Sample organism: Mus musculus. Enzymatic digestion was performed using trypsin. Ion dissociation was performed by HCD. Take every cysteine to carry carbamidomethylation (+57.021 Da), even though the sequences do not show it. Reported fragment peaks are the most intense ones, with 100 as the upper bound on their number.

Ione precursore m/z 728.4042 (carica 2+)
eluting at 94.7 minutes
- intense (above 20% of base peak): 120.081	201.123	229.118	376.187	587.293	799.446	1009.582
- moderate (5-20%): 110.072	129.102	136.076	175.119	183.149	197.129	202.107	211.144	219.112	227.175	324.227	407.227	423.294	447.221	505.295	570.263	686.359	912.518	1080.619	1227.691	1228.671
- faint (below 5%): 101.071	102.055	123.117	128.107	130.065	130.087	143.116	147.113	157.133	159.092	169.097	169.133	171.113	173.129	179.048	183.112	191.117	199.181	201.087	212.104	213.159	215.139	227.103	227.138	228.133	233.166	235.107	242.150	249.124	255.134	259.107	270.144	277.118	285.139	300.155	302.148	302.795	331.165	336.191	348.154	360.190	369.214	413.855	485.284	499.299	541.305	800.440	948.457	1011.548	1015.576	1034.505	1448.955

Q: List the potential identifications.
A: VEFAPLLVPWER
Estimated confidence: 0.99
Other contenders: none found

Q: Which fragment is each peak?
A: immonium E 102.055, immonium F 120.081, immonium W 159.092, AP internal 169.097, VP-CO internal 169.133, y_1 175.119, PL-CO internal 183.149, FA-CO internal 191.117, VP internal 197.129, LL-CO internal 199.181, a_2 201.123, PL internal 211.144, LV internal 213.159, FA internal 219.112, LL internal 227.175, b_2 229.118, EF-CO internal 249.124, EF-H2O internal 259.107, EF internal 277.118, PLL internal 324.227, EFA internal 348.154, b_3 376.187, PLLV internal 423.294, b_4 447.221, y_8(2+) 505.295, y_4-NH3 570.263, y_4 587.293, y_5 686.359, y_6 799.446, y_8 1009.582, y_9 1080.619, y_10 1227.691

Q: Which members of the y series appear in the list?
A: y1, y4, y5, y6, y8, y9 and y10.

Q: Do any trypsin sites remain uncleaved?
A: No missed cleavages.

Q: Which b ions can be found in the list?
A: b2, b3 and b4.